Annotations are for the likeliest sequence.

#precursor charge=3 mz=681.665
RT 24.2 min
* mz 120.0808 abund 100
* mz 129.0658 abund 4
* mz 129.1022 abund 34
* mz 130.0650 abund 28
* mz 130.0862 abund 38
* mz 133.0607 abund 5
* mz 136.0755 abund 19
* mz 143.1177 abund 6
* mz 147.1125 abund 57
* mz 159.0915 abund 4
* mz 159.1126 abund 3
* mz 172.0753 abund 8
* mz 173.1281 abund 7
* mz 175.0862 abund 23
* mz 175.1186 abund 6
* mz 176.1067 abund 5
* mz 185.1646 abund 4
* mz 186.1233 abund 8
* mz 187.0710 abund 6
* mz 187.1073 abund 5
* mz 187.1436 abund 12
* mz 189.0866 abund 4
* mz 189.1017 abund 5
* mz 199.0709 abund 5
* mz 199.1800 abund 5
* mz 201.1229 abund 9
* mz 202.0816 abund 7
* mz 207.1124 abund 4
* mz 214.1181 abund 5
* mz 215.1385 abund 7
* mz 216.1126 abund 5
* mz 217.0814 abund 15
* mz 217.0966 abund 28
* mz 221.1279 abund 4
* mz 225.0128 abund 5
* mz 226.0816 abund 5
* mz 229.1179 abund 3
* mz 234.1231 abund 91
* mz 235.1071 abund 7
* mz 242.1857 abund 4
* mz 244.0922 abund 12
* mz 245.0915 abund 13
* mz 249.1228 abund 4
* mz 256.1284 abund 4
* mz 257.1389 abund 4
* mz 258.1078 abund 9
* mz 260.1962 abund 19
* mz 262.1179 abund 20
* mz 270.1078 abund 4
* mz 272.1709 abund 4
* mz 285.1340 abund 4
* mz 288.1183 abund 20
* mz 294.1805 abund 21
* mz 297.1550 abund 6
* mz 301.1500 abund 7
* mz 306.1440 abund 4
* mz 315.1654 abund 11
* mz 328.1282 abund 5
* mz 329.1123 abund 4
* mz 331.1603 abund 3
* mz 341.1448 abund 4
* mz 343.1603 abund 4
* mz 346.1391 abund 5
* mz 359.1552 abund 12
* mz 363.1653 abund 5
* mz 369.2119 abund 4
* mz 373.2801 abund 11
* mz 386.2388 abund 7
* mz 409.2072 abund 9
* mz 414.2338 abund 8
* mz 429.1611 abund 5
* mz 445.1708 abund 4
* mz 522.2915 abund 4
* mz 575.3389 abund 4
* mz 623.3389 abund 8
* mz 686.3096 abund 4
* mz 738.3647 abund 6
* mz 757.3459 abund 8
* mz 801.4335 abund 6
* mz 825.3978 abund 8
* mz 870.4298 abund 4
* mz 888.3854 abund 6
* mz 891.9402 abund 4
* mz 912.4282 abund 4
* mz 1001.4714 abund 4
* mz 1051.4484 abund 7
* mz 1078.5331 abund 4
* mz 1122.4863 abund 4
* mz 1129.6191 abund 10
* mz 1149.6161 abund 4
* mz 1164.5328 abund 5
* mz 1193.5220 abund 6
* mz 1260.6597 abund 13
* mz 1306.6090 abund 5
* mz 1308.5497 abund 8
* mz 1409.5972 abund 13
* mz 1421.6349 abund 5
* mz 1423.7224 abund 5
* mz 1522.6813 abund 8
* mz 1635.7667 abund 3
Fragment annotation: {"y1": 147.11, "y2": 260.20, "y3": 373.28, "y3^2": 187.14, "y5": 575.34, "y7": 801.43, "y10": 1129.62, "y11": 1260.66, "y12": 1423.72, "b2": 262.12, "b3": 363.17, "y1-H2O": 129.10, "y1-NH3": 130.09, "y2-H2O": 242.19, "b2-NH3": 245.09, "b3-NH3": 346.14, "a2": 234.12, "internal DA": 187.07, "internal TD-CO": 189.09, "internal TD-H2O": 199.07, "internal AY-CO": 207.11, "internal TD": 217.08, "internal FT-CO": 221.13, "internal DL": 229.12, "internal AY": 235.11, "internal FT": 249.12, "internal DAA": 258.11, "internal TDA-H2O": 270.11, "internal TDA": 288.12, "internal AAY": 306.14, "internal TDAA": 359.16, "internal PESD": 429.16, "immonium F": 120.08, "immonium Y": 136.08}
Shortlist:
1) NFTDAAYMATRPESDLIK (high)
Modified residues: none
Formula: C89H139N23O30S
Bond coverage: 10 of 17
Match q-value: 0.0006
Probable second peptide in the scan: LSNVLSSSVDQSSNTIDFK, 3+, precursor 681.01. Ions: b2 201.12, y2 294.18, b3 315.17, y3 409.21, b4 414.23, y4 522.29, y5 623.34

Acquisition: Species in the dataset: Candidatus Kuenenia stuttgartensis and Candidatus Brocadia sapporoensis. The study characterises the surface-layer protein glycosylation of anammox bacteria, mainly Ca. Kuenenia stuttgartiensis, using a new untargeted glycoproteomics approach that bins glycan masses from high-resolution shotgun proteomics data. Enrichment culture biomass and a gel-isolated putative surface-layer protein of Ca. Brocadia sapporoensis were analysed. Conditions of this sample: material: enrichment culture biomass. The peptides result from digestion with trypsin. Instrument used: Q Exactive. Fragmentation used: HCD.